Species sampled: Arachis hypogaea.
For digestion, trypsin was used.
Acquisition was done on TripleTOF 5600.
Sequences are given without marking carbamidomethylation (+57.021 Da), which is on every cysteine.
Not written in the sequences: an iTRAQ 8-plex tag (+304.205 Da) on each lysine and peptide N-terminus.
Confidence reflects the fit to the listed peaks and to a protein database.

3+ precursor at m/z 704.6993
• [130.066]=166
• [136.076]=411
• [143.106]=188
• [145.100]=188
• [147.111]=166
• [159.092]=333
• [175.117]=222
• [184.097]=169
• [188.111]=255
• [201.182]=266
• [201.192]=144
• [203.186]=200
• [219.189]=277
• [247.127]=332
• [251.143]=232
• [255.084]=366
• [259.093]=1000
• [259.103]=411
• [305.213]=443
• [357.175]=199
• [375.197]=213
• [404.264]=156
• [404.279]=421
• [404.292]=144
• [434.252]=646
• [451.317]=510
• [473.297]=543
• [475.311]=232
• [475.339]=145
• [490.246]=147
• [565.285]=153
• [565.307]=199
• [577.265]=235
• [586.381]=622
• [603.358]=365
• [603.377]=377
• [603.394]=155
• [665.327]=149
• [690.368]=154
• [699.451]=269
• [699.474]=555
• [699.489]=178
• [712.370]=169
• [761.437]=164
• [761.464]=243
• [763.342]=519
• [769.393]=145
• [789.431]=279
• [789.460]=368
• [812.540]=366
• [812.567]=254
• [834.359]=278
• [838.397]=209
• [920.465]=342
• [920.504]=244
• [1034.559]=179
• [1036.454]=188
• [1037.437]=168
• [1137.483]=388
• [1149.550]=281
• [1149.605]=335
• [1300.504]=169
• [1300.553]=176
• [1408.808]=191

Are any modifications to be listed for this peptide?
No, none.

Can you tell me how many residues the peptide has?
Peptide length = 16 residues.

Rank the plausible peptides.
PAILLYTSDAGESWER [firm]

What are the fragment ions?
586.381,b3
699.474,b4
473.297,b2
763.342,y6
305.213,whole tag
136.076,immonium Y
1137.483,y10
159.092,immonium W
834.359,y7
812.567,b5
577.265,y4
175.117,y1
1036.454,y9
1300.553,y11
490.246,y3